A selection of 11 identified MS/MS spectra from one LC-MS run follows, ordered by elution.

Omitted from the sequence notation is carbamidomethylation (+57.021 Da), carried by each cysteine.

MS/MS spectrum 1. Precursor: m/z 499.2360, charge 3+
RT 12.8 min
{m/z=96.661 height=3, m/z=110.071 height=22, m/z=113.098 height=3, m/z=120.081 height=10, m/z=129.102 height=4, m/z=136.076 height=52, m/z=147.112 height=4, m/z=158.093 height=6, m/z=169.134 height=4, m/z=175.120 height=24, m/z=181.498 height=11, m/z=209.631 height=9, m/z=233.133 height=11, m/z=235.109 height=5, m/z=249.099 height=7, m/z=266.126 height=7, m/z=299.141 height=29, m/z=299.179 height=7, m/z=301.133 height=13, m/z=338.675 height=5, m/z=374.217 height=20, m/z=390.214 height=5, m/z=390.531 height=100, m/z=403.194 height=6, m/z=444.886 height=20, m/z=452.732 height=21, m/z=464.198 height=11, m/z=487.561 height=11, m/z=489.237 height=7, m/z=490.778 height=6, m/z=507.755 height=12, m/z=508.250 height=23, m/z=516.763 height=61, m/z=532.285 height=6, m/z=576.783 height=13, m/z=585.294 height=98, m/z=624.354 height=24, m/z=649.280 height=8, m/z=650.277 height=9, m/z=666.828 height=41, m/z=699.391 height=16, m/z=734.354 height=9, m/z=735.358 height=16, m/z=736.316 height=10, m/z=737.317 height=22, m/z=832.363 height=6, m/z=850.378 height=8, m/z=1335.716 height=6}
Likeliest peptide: YYHQVEEESRR, very strong, 99%
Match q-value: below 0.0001 | Species: Toxoplasma gondii
Labelled peaks: y(9) 3+ (390.531), y(9) 2+ (585.294), y(8) 2+ (516.763), Imm-Y (136.076), y(10) 2+ (666.828), a(2) (299.141), y(1) (175.120), y(8)-NH3 2+ (508.250), Imm-H (110.071), y(7) 2+ (452.732), y(10) 3+ (444.886), y(9)-NH3 2+ (576.783), internal-YH (301.133), y(8)-H2O 2+ (507.755), b(3) (464.198), y(3) 2+ (209.631), internal-HQ (266.126), y(1)-NH3 (158.093), y(6) 2+ (403.194), y(5) 2+ (338.675)

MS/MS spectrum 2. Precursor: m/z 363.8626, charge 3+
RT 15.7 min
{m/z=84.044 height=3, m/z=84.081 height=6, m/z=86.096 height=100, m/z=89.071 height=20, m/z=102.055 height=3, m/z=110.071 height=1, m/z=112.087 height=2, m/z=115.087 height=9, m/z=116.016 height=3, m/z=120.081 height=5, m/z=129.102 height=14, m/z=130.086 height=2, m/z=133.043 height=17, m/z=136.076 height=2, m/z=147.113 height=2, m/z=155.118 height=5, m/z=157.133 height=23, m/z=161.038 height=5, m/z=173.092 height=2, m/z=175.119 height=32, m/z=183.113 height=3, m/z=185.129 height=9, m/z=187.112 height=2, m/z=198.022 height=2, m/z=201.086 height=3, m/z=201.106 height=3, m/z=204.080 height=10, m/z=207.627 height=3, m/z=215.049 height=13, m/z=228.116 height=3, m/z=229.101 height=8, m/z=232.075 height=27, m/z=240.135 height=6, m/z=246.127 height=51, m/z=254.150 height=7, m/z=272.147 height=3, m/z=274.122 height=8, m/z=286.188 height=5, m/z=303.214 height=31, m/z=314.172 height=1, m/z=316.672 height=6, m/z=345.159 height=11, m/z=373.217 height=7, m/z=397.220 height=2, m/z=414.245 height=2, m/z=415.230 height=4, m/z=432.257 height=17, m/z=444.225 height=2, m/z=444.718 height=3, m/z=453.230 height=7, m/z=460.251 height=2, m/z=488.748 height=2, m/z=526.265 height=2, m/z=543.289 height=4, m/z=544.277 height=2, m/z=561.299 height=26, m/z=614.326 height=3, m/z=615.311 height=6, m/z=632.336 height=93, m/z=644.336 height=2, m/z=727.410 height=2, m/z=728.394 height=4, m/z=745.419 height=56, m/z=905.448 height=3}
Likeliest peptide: LACLAEEKR, very strong, 99%
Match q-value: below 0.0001 | Species: Toxoplasma gondii
Labelled peaks: Imm-L/I (86.096), y(5) (632.336), y(6) (745.419), internal-CL-CO (246.127), y(1) (175.119), y(2) (303.214), internal-AC (232.075), y(4) (561.299), a(2) (157.133), Imm-C(cam) (133.043), y(3) (432.257), b(3) (345.159), internal-AC-CO (204.080), b(2) (185.129), internal-CL (274.122), y(6) 2+ (373.217), y(7) 2+ (453.230), Imm-K-NH3 (84.081), y(5) 2+ (316.672), y(5)-NH3 (615.311), y(2)-NH3 (286.188), y(6)-NH3 (728.394), y(4)-H2O (543.289), y(3)-NH3 (415.230), y(5)-H2O (614.326), y(7)-NH3 2+ (444.718), y(7) (905.448), Imm-E (102.055), Imm-E-H2O (84.044), internal-AE (201.086), y(3)-H2O 2+ (207.627), y(4)-H2O 2+ (272.147), y(7)-H2O 2+ (444.225), y(4)-NH3 (544.277), Imm-R-NH3 (112.087), y(6)-H2O (727.410), y(3)-H2O (414.245), internal-AE-CO (173.092), y(8) 2+ (488.748), internal-LAE (314.172)

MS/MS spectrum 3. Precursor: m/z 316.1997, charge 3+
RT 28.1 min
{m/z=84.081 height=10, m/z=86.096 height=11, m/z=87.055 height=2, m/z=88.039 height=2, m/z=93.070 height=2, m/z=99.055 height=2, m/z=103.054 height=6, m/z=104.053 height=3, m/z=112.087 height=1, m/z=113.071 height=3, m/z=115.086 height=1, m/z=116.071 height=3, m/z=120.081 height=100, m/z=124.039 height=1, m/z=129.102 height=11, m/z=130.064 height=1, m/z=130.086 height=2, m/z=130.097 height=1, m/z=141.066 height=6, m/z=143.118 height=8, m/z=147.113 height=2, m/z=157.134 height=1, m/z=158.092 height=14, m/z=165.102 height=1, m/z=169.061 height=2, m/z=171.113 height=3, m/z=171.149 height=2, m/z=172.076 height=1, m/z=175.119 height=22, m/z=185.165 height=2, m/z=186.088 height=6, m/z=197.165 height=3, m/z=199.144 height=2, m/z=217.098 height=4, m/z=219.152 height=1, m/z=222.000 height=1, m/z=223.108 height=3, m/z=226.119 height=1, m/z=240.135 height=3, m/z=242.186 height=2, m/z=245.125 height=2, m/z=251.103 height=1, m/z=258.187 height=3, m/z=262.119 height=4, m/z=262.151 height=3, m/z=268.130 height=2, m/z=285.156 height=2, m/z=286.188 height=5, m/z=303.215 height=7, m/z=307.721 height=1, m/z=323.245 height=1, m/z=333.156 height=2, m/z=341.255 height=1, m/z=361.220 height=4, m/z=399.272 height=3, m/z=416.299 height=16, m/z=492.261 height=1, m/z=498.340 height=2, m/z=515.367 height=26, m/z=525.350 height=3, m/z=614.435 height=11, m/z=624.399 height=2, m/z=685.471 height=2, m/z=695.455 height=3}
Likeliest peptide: FNAVVLKR, very strong, 99%
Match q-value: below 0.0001 | Species: Toxoplasma gondii
Labelled peaks: Imm-F (120.081), y(4) (515.367), y(1) (175.119), y(3) (416.299), y(1)-NH3 (158.092), y(5) (614.435), Imm-L/I (86.096), Imm-K-NH3 (84.081), internal-AV-CO (143.118), y(2) (303.215), internal-NA (186.088), y(2)-NH3 (286.188), b(2) (262.119), y(4) 2+ (258.187), internal-AV (171.113), y(3)-NH3 (399.272), internal-VV-CO (171.149), y(4)-NH3 (498.340), Imm-N (87.055), internal-NAV (285.156), y(6) (685.471), internal-LK (242.186), b(3) (333.156), internal-VV (199.144), Imm-R-NH3 (112.087), y(5) 2+ (307.721), internal-VLK (341.255)

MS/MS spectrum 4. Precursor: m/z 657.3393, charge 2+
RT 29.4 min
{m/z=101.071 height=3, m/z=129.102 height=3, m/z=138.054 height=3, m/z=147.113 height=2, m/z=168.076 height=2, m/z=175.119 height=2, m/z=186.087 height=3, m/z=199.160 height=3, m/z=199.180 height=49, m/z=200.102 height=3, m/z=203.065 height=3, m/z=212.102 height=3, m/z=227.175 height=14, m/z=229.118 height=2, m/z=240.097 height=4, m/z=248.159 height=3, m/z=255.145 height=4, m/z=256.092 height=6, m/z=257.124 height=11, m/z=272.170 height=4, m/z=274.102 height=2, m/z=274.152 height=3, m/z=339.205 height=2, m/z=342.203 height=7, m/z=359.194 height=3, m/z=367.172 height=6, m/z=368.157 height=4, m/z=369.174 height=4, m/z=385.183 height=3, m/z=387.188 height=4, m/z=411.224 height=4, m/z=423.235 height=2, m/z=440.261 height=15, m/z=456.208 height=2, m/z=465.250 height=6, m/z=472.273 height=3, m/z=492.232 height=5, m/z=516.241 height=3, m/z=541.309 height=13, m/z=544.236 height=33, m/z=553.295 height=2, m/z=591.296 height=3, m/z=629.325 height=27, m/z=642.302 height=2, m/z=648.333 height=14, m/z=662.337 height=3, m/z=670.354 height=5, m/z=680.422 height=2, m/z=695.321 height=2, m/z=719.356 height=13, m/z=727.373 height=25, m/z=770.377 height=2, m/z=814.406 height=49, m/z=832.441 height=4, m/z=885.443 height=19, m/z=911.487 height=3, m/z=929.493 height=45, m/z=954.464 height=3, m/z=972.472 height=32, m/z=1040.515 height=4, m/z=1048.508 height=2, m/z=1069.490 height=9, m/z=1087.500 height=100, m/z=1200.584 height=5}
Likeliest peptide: LIDSASGETPAPR, very strong, 99%
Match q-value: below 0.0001 | Species: Toxoplasma gondii
Labelled peaks: y(11) (1087.500), a(2) (199.180), y(8) (814.406), y(10) (972.472), y(7) (727.373), y(9) (885.443), y(4) (440.261), b(2) (227.175), precursor-H2O 2+ (648.333), y(5) (541.309), y(11)-H2O (1069.490), b(3) (342.203), internal-DSA-H2O (256.092), y(12) (1200.584), y(6) (670.354), internal-IDSA (387.188), y(2) (272.170), y(2)-NH3 (255.145), b(4)-H2O (411.224), internal-DS (203.065), y(10)-H2O (954.464), y(1) (175.119), y(4)-NH3 (423.235), internal-ID (229.118), internal-DSA (274.102)

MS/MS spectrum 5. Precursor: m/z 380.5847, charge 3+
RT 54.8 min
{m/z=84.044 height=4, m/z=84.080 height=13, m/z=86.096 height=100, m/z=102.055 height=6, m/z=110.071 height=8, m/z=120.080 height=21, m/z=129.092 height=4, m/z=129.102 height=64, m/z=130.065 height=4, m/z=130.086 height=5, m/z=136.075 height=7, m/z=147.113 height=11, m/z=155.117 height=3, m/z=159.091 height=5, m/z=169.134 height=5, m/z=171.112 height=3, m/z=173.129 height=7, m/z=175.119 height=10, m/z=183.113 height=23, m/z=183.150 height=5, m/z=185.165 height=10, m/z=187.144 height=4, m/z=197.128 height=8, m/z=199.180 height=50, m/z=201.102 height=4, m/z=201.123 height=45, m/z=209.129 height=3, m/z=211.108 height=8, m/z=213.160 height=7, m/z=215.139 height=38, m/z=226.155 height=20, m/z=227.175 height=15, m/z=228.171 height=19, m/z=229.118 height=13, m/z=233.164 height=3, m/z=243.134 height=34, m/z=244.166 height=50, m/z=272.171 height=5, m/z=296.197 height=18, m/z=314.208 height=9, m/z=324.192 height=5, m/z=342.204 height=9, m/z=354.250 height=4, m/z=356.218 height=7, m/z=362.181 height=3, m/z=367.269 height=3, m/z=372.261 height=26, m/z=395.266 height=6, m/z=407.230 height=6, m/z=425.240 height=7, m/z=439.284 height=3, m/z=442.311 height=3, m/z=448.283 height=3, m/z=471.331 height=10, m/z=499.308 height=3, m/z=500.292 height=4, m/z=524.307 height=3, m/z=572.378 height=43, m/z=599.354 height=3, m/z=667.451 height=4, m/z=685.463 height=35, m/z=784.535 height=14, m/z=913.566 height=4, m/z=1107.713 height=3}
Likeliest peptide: LLEVLTVKPK, very strong, 99%
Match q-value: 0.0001 | Species: Toxoplasma gondii
Labelled peaks: Imm-L/I (86.096), y(1)-H2O (129.102), y(2) (244.166), a(2) (199.180), internal-TV (201.123), y(5) (572.378), internal-LT (215.139), y(6) (685.463), internal-LE (243.134), y(3) (372.261), internal-TV-H2O (183.113), y(2)-H2O (226.155), internal-VK (228.171), internal-VLT-H2O (296.197), b(2) (227.175), y(7) (784.535), Imm-K-NH3 (84.080), internal-EV (229.118), y(1) (147.113), internal-VL-CO (185.165), y(4) (471.331), internal-LEV (342.204), internal-VLT (314.208), internal-LT-H2O (197.128), internal-EV-H2O (211.108), b(3) (356.218), internal-VL (213.160), internal-TV-CO (173.129), Imm-E (102.055), y(1)-NH3 (130.086), internal-LEV-H2O (324.192), y(3)-H2O (354.250), internal-LT-CO (187.144), y(6)-H2O (667.451), Imm-E-H2O (84.044), y(8) (913.566), y(8)-H2O 2+ (448.283)

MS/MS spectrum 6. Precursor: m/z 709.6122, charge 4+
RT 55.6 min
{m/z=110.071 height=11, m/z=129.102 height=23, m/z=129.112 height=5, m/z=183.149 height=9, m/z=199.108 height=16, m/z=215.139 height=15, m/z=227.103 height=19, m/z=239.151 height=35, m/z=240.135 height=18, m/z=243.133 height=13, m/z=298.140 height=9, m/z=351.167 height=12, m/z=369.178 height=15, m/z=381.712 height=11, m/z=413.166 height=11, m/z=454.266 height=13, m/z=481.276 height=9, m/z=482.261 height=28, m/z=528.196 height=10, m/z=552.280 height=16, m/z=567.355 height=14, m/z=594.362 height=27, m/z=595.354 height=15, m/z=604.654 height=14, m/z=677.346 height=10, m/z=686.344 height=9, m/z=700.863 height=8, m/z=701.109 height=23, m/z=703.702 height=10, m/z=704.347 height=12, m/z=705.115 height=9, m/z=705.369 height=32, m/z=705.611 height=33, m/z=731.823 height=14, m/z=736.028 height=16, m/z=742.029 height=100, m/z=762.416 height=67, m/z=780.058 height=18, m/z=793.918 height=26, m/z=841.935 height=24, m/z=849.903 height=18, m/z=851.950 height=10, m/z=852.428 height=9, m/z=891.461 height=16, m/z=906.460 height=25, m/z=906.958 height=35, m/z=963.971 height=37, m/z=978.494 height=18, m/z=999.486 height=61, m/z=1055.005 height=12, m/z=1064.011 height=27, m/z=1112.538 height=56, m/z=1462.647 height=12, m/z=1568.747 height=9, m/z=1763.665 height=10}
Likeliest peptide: QKEIIPEADESVRPQHSEPLTFER, strong, 90%
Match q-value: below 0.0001 | Species: Toxoplasma gondii
Labelled peaks: y(19) 3+ (742.029), y(6) (762.416), y(17) 2+ (999.486), y(19) 2+ (1112.538), y(16) 2+ (963.971), b(2)-H2O (239.151), y(15) 2+ isotope (906.958), b(4)-NH3 (482.261), b(5)-H2O (594.362), y(18) 2+ (1064.011), y(15) 2+ (906.460), y(14) 2+ (841.935), internal-PE (227.103), y(8) (978.494), b(2)-NH3 (240.135), y(7) (891.461), y(4) (552.280), internal-PE-CO (199.108), b(5)-NH3 (595.354), internal-LT (215.139), b(3)-NH3 (369.178), internal-EI (243.133), y(18)-H2O 2+ (1055.005), y(6) 2+ (381.712), Imm-H (110.071), internal-PEAD (413.166), b(15)-H2O 2+ (851.950), b(4)-H2O (481.276), precursor-H2O 4+ (705.115), internal-PEA (298.140), b(15)-NH3 2+ (852.428)

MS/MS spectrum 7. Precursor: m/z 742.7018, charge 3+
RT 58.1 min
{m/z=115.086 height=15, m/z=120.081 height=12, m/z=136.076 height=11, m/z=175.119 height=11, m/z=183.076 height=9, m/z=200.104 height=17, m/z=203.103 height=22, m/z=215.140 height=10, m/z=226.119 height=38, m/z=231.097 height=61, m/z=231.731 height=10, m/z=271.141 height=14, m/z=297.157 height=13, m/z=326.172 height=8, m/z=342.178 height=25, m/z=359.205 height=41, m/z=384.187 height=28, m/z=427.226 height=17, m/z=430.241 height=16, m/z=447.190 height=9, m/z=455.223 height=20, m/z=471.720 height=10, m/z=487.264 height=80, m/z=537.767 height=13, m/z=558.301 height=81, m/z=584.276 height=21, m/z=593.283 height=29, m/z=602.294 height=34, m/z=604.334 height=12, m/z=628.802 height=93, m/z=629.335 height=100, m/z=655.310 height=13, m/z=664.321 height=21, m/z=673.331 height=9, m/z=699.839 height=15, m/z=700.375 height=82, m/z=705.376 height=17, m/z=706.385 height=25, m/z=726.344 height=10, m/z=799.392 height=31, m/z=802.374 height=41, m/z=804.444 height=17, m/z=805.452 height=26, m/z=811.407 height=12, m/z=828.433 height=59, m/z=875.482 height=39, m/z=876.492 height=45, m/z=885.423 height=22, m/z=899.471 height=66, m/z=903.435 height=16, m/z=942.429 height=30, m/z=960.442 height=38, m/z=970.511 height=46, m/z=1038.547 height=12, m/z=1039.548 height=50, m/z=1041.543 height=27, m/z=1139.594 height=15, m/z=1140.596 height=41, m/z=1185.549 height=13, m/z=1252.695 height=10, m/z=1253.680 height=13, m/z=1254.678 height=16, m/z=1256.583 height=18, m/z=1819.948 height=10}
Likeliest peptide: APSQAFAETGPQAAAQAAAGAPSR, strong, 85%; PASQAFAETGPQAAAQAAAGAPSR, very weak, 10%
These differ by one swap of neighbours.
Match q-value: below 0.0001 | Species: Toxoplasma gondii
Labelled peaks (first sequence): y(7) (629.335), y(8) (700.375), y(6) (558.301), y(5) (487.264), y(10) (899.471), y(9) (828.433), y(11) (970.511), y(3) (359.205), b(8) (802.374), internal-PQ (226.119), b(10) (960.442), b(6) (602.294), b(10)-H2O (942.429), b(4) (384.187), y(12) (1041.543), y(3)-NH3 (342.178), b(5) (455.223), b(13) (1256.583), internal-QA (200.104), y(4) (430.241), y(6)-NH3 2+ (271.141), b(12) (1185.549), internal-PQA (297.157), Imm-F (120.081), y(9)-NH3 (811.407), y(1) (175.119), b(7) (673.331)
Likely co-fragmented peptide: TELTYAVTSEQIK (2+), giving b(2) (231.097), y(5) (604.334), y(6) (705.376), y(7) (804.444), y(8) (875.482), y(9) (1038.547), y(10) (1139.594)

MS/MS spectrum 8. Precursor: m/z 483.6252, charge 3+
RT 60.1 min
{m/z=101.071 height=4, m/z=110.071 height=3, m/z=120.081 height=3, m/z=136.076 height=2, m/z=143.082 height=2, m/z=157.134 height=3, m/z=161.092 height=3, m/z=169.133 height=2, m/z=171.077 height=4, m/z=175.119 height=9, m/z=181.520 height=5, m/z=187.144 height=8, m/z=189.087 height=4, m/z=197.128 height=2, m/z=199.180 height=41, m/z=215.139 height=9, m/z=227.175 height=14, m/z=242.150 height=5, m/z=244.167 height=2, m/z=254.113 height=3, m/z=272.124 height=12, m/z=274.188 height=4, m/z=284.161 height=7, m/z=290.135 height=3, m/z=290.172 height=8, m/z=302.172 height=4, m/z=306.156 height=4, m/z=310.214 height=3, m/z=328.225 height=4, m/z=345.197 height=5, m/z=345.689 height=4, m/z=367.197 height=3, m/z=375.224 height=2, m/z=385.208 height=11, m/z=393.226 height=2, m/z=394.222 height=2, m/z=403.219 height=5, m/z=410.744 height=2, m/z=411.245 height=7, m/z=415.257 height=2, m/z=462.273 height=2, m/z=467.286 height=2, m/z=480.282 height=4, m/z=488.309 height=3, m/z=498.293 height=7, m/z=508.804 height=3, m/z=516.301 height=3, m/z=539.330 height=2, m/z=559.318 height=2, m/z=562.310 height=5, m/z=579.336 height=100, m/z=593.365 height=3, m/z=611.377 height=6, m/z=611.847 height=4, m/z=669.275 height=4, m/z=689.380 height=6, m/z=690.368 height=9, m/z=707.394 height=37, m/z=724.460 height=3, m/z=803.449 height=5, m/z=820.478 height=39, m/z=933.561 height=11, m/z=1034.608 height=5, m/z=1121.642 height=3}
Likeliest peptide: LLTSTLLQPAHVR, very strong, 99%
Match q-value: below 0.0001 | Species: Toxoplasma gondii
Labelled peaks: y(5) (579.336), a(2) (199.180), y(7) (820.478), y(6) (707.394), b(2) (227.175), internal-TST-H2O (272.124), y(8) (933.561), internal-LT (215.139), y(6)-NH3 (690.368), y(1) (175.119), internal-LT-CO (187.144), y(5) 2+ (290.172), b(5)-H2O (498.293), internal-LTS-H2O (284.161), y(3) (411.245), b(6)-H2O (611.377), internal-LTST (403.219), internal-LQ (242.150), y(9) (1034.608), y(7)-NH3 (803.449), y(5)-NH3 (562.310), internal-TS-H2O (171.077), Imm-Q (101.071), internal-LTS (302.172), internal-TS (189.087), y(6)-NH3 2+ (345.689), y(2) (274.188), y(11) 2+ (611.847), b(3) (328.225), internal-PAH (306.156), Imm-H (110.071), b(5) (516.301), internal-TST (290.135), b(3)-H2O (310.214), y(10) (1121.642), y(9)-H2O 2+ (508.804), b(7)-H2O (724.460), a(5) (488.309), internal-TS-CO (161.092), y(8) 2+ (467.286), internal-LT-H2O (197.128), y(3)-NH3 (394.222), y(7) 2+ (410.744), b(4) (415.257)

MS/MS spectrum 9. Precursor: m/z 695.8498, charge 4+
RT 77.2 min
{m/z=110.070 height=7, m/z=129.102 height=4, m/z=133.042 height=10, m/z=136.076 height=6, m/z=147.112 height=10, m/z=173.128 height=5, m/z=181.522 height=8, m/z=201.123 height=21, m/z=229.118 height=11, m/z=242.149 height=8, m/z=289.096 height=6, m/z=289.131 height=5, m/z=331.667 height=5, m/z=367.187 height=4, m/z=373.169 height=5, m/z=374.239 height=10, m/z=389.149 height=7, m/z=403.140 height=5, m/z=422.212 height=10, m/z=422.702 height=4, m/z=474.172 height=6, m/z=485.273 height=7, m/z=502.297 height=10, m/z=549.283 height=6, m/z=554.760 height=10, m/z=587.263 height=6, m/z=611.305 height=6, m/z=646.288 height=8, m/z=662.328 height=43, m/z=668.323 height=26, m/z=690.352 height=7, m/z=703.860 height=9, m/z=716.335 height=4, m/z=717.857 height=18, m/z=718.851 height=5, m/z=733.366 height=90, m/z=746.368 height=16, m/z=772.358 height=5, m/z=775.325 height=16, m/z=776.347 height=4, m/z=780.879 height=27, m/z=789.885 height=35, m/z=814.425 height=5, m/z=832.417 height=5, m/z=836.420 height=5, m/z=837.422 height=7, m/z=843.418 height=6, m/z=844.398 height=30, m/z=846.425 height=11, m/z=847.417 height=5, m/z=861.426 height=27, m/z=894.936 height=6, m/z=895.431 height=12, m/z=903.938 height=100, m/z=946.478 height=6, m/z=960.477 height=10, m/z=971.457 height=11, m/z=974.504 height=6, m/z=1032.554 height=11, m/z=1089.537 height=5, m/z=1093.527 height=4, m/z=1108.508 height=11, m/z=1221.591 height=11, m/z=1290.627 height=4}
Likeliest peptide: DLCKEEPVHINVGSLDLQACQNIK, very strong, 99%
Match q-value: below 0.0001 | Species: Toxoplasma gondii
Labelled peaks: b(16) 2+ (903.938), y(6) (733.366), y(5) (662.328), b(14) 2+ (789.885), y(7)-NH3 (844.398), b(14)-H2O 2+ (780.879), y(7) (861.426), b(11) 2+ (668.323), a(2) (201.123), b(12) 2+ (717.857), b(6) (775.325), b(13) 2+ (746.368), b(16)-NH3 2+ (895.431), b(15) 2+ (846.425), b(9) (1108.508), b(8) (971.457), b(10) (1221.591), b(2) (229.118), y(3) (374.239), y(1) (147.112), Imm-C(cam) (133.042), b(9) 2+ (554.760), b(17) 2+ (960.477), y(4) (502.297), internal-LQ (242.149), b(5) (646.288), y(4)-NH3 (485.273), Imm-H (110.070), b(15)-H2O 2+ (837.422), b(3) (389.149), y(17)-NH3 2+ (946.478), b(10) 2+ (611.305), b(16)-H2O 2+ (894.936), y(8) (974.504), internal-CQ (289.096), internal-CQN (403.140), y(9) (1089.537), y(5) 2+ (331.667), internal-CK (289.131), internal-GSLD (373.169), y(6)-NH3 (716.335), y(6) 2+ (367.187), y(7)-NH3 2+ (422.702), y(1)-H2O (129.102)

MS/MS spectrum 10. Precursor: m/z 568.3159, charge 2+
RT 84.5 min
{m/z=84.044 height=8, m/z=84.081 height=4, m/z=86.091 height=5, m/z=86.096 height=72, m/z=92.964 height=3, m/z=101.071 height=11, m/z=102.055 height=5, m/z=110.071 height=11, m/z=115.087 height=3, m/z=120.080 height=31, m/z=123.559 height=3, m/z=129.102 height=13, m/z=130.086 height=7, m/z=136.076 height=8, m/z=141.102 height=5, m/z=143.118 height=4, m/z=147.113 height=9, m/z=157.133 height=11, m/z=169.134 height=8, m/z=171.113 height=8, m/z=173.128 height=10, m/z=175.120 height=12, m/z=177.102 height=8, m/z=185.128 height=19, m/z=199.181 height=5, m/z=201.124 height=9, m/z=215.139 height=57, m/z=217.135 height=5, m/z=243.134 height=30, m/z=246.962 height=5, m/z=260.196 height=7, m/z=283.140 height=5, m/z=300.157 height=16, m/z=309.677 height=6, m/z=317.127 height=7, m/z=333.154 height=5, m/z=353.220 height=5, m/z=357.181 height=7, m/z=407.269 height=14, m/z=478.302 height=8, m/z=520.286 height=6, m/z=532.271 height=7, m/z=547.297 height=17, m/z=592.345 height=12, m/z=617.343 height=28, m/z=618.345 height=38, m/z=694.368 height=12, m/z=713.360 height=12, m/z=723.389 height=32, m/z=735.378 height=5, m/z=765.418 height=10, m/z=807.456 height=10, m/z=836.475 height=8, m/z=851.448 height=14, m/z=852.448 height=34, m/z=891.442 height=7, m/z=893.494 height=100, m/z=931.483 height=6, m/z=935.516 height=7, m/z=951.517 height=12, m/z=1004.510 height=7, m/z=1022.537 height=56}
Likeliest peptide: IEGLMNAFLK, very strong, 99%
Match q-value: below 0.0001 | Species: Toxoplasma gondii
Labelled peaks: y(8) (893.494), Imm-L/I (86.096), a(2) (215.139), y(9) (1022.537), y(6) (723.389), Imm-F (120.080), b(2) (243.134), b(3) (300.157), y(3) (407.269), y(1)-H2O (129.102), y(5) (592.345), y(1) (147.113), y(7) (836.475), internal-GL (171.113), y(4) (478.302), Imm-E-H2O (84.044), internal-MNA (317.127), y(1)-NH3 (130.086), y(2) (260.196), internal-NAF (333.154), Imm-E (102.055), internal-GL-CO (143.118), Imm-K-NH3 (84.081)
Likely co-fragmented peptide: SLQLFPFQR (2+), giving y(1) (175.120), b(2) (201.124), y(4) (547.297), y(5) (694.368), y(6) (807.456), y(7) (935.516)

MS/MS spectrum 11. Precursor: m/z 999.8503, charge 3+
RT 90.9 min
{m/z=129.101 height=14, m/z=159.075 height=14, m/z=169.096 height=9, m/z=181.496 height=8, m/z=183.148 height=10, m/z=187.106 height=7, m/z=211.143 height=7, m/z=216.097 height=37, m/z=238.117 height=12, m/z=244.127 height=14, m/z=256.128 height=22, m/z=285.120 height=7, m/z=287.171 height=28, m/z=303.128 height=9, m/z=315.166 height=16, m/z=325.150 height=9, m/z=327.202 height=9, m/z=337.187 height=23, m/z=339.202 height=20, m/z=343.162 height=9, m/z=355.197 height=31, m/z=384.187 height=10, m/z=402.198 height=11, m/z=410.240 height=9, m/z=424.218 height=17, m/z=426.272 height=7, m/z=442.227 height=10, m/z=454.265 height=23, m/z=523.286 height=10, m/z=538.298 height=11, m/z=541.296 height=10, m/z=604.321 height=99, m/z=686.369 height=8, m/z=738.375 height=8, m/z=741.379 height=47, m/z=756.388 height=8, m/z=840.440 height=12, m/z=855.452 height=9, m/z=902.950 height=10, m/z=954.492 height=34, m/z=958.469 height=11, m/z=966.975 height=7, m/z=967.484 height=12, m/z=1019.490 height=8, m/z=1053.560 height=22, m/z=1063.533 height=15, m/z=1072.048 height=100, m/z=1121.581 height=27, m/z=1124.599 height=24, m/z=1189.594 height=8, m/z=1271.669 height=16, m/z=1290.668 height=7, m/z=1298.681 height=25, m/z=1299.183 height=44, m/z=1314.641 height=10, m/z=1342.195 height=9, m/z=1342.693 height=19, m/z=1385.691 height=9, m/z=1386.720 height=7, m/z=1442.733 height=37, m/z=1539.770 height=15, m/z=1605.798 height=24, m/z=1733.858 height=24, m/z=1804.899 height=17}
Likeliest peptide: SAGVSPASVVPLQAGAYGNFAVNVHPNFAR, very strong, 99%
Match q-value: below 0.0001 | Species: Toxoplasma gondii
Labelled peaks: y(20) 2+ (1072.048), y(5) (604.321), y(6) (741.379), y(25) 2+ isotope (1299.183), y(13) (1442.733), b(3) (216.097), y(8) (954.492), internal-VSPA (355.197), a(4) (287.171), y(21) 2+ (1121.581), y(25) 2+ (1298.681), y(10) (1124.599), y(14) (1605.798), y(16) (1733.858), internal-PASVV (454.265), y(9) (1053.560), internal-SPA (256.128), internal-PLQ (339.202), y(26) 2+ isotope (1342.693), y(17) (1804.899), b(4) (315.166), y(11) (1271.669), y(20)-NH3 2+ (1063.533), internal-GVS (244.127), b(2) (159.075), internal-SPA-H2O (238.117), y(7) (840.440), y(18) 2+ isotope (967.484), internal-PLQAGA (538.298), y(18)-NH3 2+ (958.469), b(5) (402.198), b(5)-H2O (384.187), internal-PL-CO (183.148), y(17) 2+ (902.950), b(10) (855.452), internal-PLQA (410.240), internal-PA (169.096), y(12) (1385.691), y(26) 2+ (1342.195), internal-SPAS (343.162), b(9) (756.388), b(9)-H2O (738.375), internal-VS (187.106), internal-PL (211.143), y(18) 2+ (966.975)

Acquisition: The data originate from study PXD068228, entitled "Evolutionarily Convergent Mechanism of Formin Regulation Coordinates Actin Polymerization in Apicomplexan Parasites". Sample source (organism): Toxoplasma gondii ME49. Sample details: strain: ME49; extract: in-gel tryptic digest. The enzyme used for digestion was trypsin. The data come from Orbitrap Eclipse.